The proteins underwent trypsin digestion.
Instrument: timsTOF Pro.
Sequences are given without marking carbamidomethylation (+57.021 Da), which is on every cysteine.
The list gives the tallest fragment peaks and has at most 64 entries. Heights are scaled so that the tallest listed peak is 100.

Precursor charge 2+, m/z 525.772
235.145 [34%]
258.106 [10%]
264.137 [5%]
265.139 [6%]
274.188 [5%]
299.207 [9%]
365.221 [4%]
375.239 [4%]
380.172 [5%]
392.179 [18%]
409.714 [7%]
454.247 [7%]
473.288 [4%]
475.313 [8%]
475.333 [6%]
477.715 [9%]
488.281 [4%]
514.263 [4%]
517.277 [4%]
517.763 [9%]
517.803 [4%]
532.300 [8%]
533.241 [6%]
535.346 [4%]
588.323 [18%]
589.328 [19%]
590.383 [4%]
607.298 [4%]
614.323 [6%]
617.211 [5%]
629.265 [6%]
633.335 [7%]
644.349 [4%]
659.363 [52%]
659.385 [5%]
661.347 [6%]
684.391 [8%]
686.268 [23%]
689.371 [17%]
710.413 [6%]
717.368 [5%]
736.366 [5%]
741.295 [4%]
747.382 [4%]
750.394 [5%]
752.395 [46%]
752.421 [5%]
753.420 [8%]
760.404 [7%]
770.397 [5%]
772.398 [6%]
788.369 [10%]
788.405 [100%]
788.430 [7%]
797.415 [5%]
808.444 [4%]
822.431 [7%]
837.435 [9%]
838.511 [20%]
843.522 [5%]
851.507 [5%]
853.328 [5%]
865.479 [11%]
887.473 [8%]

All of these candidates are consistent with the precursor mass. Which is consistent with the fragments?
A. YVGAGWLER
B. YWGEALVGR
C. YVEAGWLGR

(C)
The b and y ions that match come to 3 for A, 1 for B and 5 for C.

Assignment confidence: high, 99%
Peak identities:
235.145	a2
258.106	int. EAG
392.179	b3
588.323	y5
659.363	y6
770.397	y7-H2O
788.405	y7
887.473	y8